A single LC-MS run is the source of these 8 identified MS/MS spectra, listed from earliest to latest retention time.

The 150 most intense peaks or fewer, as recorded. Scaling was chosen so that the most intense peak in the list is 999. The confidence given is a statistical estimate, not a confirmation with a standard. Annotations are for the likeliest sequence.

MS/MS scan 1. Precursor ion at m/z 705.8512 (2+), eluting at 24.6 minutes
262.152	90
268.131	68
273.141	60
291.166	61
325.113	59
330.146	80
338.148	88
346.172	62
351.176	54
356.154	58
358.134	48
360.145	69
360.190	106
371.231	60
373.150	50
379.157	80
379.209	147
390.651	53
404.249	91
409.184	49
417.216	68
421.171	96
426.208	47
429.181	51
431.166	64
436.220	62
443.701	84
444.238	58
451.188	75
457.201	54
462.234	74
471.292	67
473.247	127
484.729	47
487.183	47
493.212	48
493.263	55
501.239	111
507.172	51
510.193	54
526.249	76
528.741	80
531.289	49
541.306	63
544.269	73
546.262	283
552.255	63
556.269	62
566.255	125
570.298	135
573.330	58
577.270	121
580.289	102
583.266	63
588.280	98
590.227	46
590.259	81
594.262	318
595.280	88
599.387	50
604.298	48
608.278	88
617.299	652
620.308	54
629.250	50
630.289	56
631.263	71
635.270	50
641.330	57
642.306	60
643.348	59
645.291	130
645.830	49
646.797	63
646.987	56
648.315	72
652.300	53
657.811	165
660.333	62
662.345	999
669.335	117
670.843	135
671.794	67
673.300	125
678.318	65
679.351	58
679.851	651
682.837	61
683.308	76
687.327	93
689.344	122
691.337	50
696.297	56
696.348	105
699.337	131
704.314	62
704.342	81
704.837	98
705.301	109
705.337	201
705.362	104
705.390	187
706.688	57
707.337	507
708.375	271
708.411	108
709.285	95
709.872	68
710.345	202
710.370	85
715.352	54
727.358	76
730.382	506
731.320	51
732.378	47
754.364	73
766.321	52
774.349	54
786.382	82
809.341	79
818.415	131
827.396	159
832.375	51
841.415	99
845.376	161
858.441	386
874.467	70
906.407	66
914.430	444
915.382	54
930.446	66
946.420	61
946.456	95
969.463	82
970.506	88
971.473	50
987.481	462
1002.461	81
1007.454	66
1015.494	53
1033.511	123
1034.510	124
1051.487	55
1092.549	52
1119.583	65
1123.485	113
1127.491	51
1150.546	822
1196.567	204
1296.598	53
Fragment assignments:
291.166: y3 +SGK
404.249: y4 +L
541.306: y5 +H
818.415: y7 +NY
1033.511: y9 +SQ
1196.567: y10 +Y
1007.454: b8
1015.494: y9-H2O
360.190: b3-H2O
552.255: b9-NH3 2+
595.280: b10-H2O 2+
1034.510: y9 M+1
Matches:
1. LTYSQNYHLSGK, probable, 90%

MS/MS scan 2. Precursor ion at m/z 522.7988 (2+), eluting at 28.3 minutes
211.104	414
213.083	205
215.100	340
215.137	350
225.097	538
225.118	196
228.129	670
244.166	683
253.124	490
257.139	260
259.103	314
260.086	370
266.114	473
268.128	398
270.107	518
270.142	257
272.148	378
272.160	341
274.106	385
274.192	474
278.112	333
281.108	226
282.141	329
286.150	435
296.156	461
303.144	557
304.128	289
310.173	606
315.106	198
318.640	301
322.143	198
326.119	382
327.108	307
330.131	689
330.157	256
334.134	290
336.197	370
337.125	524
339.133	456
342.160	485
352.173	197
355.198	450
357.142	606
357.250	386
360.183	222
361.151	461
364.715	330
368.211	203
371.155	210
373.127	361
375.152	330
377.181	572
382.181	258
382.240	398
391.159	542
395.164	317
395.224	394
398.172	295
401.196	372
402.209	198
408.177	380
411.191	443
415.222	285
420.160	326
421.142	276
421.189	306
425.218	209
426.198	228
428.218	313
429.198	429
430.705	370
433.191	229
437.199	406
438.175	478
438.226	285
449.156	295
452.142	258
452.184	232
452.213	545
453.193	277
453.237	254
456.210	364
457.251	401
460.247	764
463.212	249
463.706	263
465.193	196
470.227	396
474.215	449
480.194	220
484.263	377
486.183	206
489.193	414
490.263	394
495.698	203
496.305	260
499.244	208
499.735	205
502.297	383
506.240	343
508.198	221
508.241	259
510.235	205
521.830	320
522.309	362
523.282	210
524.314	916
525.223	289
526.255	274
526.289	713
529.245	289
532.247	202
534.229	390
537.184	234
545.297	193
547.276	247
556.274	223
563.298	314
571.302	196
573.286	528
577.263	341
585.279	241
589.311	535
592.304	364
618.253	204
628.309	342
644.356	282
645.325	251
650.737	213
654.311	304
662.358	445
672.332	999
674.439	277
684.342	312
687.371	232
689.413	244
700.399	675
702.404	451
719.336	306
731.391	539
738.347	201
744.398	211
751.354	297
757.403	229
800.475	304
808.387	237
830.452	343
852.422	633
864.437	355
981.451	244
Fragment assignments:
244.166: y2 +PK
357.250: y3 +L
644.356: y6 +EGT
731.391: y7 +S
830.452: y8 +V
215.137: b2 +TI
Matches:
1. TIVSEGTLPK, probable, 90%

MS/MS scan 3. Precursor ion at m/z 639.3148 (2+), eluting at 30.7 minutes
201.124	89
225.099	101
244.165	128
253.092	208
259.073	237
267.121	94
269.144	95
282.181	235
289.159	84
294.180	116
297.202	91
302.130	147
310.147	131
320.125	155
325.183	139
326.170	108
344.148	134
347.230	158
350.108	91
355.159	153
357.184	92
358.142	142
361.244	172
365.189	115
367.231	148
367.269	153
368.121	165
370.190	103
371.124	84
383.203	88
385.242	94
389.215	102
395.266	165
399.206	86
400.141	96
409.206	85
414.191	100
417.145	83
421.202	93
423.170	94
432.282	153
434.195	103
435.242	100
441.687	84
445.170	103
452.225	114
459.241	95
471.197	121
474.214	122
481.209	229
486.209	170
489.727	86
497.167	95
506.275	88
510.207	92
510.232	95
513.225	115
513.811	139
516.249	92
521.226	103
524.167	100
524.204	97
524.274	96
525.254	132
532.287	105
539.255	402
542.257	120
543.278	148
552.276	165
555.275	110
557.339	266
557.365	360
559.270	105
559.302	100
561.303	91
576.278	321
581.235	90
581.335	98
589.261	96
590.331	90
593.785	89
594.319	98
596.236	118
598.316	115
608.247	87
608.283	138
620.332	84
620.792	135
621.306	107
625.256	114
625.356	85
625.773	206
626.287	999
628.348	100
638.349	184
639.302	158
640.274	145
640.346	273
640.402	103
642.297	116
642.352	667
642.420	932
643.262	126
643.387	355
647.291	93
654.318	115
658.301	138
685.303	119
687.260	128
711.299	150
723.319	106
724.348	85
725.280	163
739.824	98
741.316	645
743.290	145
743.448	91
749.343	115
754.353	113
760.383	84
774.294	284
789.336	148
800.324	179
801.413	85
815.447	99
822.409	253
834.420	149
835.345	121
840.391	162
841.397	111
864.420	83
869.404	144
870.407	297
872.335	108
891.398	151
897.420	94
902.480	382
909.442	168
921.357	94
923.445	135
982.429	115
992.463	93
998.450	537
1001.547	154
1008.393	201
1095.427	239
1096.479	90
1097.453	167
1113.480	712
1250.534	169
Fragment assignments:
347.230: y3 +TVK
557.365: y5 +PL
815.447: y7 +EE
902.480: y8 +S
1001.547: y9 +V
259.073: b2-H2O
358.142: b3-H2O
445.170: b4-H2O
Matches:
1. EM(+15.99)VSEEPLTVK, probable, 90%

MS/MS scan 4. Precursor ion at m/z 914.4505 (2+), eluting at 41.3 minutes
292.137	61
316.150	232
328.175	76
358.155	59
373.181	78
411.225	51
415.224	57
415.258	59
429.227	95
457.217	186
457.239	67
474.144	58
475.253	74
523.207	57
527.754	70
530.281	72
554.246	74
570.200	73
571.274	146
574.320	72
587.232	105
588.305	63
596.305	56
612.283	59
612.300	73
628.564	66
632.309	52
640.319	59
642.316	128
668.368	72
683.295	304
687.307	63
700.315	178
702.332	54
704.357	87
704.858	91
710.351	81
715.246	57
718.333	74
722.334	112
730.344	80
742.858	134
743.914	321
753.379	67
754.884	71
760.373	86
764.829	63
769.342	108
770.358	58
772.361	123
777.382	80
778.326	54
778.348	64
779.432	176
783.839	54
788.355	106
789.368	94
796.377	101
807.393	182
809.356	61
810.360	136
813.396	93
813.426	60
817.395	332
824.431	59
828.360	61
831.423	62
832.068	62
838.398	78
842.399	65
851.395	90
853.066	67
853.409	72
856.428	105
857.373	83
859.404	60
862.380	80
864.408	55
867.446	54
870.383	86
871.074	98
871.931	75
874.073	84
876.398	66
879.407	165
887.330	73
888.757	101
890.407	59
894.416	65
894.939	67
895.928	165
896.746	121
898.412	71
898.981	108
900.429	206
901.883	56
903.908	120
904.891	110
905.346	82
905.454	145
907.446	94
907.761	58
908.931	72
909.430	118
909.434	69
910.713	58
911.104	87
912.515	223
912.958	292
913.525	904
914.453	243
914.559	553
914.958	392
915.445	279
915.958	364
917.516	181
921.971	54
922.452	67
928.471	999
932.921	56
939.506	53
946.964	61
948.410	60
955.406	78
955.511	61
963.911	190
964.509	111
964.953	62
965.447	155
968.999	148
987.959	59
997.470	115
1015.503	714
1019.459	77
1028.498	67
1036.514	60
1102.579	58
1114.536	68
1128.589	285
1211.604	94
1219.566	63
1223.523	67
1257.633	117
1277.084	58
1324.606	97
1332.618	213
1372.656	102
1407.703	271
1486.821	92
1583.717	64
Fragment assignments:
475.253: y4
574.320: y5 +V
831.423: y7 +EQ
928.471: y8 +P
1015.503: y9 +S
1128.589: y10 +L
1257.633: y11 +E
1372.656: y12 +D
571.274: b5
700.315: b6 +E
813.396: b7 +L
900.429: b8 +S
997.470: b9 +P
457.239: y4-H2O
1583.717: y14-H2O
554.246: b5-NH3
683.295: b6-NH3
796.377: b7-NH3
905.454: p-H2O 2+
914.453: p 2+
474.144: int(DNDE)
914.958: p 2+ M+1
Matches:
1. LLDNDELSPEQVNDVK, confident, 99%

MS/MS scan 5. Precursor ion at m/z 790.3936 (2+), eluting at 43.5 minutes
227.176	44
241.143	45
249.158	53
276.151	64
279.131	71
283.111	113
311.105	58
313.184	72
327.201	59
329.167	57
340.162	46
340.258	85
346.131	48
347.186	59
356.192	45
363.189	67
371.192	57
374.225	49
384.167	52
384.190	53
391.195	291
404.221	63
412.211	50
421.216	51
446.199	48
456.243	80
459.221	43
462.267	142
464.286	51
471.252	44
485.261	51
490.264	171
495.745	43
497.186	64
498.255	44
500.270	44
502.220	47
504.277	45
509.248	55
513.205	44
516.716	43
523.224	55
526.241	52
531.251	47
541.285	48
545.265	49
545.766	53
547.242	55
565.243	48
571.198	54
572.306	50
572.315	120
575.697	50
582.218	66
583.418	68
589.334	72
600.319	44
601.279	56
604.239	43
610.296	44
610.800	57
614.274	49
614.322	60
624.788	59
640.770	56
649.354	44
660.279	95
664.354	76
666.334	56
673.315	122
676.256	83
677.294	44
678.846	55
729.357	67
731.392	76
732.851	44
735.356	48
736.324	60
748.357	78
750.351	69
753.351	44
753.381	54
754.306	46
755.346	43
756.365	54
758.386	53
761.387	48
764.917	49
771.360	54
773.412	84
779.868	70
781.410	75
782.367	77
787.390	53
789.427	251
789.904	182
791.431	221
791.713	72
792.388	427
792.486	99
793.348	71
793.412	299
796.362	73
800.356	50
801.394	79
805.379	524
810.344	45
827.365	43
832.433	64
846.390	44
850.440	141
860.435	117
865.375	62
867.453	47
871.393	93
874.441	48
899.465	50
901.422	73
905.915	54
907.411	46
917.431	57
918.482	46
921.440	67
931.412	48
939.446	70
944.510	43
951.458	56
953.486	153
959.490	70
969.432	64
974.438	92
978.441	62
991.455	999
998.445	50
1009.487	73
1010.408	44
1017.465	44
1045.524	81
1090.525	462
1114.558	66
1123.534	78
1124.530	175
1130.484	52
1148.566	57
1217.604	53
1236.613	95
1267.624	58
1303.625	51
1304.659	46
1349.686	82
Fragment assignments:
404.221: y4
748.357: y7 +NET
805.379: y8 +G
991.455: y9 +W
1090.525: y10 +V
545.766: y10 2+
1303.625: y12 +NV
391.195: b3 +YLN
490.264: b4 +V
589.334: b5 +V
832.433: b7 +WG
974.438: y9-NH3
572.306: b5-NH3
758.386: b6-NH3
249.158: a2
462.267: a4
313.184: int(NVV)
327.201: int(LNV)
Matches:
1. YLNVVWGNETSAAR, confident, 99%

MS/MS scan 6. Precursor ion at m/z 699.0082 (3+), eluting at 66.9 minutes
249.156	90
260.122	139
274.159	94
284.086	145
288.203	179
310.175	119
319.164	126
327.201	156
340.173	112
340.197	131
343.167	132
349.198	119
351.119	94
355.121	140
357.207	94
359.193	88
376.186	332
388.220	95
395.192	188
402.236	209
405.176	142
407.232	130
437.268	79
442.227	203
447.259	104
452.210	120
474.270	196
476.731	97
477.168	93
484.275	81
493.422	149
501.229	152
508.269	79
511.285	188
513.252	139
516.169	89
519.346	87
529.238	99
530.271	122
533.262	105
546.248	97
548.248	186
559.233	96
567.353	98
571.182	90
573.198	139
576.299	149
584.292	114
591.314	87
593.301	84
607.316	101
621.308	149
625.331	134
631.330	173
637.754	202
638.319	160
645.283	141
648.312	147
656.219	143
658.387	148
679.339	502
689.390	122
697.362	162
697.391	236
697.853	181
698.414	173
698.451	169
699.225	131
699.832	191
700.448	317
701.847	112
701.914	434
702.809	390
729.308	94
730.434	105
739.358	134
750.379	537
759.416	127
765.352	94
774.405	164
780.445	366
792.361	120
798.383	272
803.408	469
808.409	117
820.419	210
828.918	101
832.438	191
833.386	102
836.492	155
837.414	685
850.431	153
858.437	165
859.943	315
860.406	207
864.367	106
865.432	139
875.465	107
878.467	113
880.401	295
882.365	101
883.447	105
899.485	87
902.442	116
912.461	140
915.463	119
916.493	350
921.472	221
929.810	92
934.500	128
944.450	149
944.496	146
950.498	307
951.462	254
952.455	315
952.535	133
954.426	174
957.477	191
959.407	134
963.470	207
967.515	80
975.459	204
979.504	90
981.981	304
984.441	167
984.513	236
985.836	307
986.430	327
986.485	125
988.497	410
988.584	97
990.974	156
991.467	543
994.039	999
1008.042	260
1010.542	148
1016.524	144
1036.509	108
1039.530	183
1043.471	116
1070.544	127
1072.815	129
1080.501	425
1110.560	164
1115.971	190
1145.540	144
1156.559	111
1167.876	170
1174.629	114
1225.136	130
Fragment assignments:
288.203: y2 +IR
679.339: y5 +FED
340.173: y5 2+
750.379: y6 +A
837.414: y7 +S
950.498: y8 +L
576.299: y10 2+ +NS
990.974: y17 2+
944.450: b9
1145.540: b11 +NS
981.981: y17-H2O 2+
573.198: b6-NH3
798.383: b8-H2O
Matches:
1. GGMSQEIIQNSLSAFEDIR, probable, 90%

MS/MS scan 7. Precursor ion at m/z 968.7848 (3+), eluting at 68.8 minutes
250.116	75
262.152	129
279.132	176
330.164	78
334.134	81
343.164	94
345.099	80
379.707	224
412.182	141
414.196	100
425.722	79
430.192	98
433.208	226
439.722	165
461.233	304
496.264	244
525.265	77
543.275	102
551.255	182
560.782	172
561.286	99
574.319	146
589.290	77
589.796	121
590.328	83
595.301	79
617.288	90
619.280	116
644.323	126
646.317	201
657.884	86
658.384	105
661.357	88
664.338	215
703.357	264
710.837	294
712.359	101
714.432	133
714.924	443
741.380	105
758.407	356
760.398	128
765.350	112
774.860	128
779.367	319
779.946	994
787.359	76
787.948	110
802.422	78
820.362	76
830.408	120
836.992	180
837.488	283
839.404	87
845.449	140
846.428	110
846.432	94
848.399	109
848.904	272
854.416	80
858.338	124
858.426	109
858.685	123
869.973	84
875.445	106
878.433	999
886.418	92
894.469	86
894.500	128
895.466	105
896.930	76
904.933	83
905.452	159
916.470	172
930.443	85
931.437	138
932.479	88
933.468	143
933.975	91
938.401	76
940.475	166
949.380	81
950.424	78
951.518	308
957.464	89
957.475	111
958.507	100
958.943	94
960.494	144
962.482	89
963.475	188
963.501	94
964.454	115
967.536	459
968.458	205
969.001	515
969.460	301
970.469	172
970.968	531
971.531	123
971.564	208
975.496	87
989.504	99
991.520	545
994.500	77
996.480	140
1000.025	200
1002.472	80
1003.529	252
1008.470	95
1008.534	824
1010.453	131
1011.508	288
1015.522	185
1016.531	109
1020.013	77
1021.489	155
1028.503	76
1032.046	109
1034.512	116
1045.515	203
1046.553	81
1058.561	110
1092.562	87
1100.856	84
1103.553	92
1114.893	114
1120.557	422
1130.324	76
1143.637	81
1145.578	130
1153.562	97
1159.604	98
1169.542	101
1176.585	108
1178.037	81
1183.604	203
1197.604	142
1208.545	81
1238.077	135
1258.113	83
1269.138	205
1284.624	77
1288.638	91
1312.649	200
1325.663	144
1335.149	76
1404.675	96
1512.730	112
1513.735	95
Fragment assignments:
461.233: y4
574.319: y5 +I
703.357: y6 +E
802.422: y7 +V
916.470: y8 +N
1045.515: y9 +E
1404.675: y12 +DML
1238.077: y22 2+
930.443: y25 3+ +QSV
430.192: b4
543.275: b5 +L
644.323: b6 +T
412.182: b4-H2O
525.265: b5-H2O
Matches:
1. DQSVLTDGDVNNEIDMLENVEIGEQK, probable, 90%

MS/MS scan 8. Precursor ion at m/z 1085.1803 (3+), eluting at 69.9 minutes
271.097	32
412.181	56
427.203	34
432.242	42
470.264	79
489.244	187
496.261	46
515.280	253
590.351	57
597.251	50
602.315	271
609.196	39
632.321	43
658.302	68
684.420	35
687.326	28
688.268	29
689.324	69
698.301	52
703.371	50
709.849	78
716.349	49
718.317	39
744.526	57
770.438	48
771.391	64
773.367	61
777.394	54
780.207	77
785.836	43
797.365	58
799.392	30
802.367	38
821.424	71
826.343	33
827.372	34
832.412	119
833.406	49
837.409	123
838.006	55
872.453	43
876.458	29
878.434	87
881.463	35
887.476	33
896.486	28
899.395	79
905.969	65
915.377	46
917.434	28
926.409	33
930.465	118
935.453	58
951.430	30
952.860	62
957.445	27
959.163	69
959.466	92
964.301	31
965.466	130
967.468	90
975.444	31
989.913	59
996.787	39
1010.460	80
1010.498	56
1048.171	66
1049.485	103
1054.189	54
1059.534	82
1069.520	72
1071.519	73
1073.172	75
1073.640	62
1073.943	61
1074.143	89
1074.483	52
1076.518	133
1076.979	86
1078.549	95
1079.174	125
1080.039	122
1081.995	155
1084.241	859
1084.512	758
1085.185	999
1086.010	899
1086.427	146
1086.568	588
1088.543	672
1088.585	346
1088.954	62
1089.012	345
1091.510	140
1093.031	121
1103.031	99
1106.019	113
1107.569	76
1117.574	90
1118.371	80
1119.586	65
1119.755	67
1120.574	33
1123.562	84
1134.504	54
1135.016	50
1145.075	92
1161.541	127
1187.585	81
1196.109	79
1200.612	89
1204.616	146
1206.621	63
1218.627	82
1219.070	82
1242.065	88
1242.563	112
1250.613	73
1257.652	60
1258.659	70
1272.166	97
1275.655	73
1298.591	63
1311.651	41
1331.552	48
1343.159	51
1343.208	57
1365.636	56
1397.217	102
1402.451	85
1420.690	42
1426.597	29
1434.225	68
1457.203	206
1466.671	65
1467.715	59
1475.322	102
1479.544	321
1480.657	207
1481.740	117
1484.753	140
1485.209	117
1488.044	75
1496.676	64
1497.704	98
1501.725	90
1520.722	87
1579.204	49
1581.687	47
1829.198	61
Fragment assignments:
489.244: y4
602.315: y5 +L
703.371: y6 +T
832.412: y7 +E
837.409: y15 2+
959.466: y17 2+ +ED
1059.534: y19 2+ +SL
1103.031: y20 2+ +S
1242.065: y22 2+ +YD
1298.591: y23 2+ +I
658.302: b6
771.391: b7 +I
1049.485: b9 +YD
1257.652: y11-NH3
412.181: b4-H2O
917.434: b8-NH3
1079.174: p-H2O 3+
1085.185: p 3+
1242.563: y22 2+ M+1
1258.659: y11-NH3 M+1
Matches:
1. IDNSDLIYDSSLEDPSNTSEIIETLQEGR, probable, 90%

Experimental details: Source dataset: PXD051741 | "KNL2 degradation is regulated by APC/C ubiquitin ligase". The origin of the sample is Arabidopsis thaliana. The study asks how the kinetochore protein KNL2 is degraded in Arabidopsis and tests the role of the APC/C ubiquitin ligase. Tagged KNL2 was affinity-purified from Arabidopsis suspension cells, and the co-purified proteins were identified by gel-based LC-MS/MS to find interaction partners, including ubiquitin-pathway proteins. Sample conditions: extract: IgG bead affinity purification, in-gel tryptic digest. Digestion protease: trypsin. Run on maXis.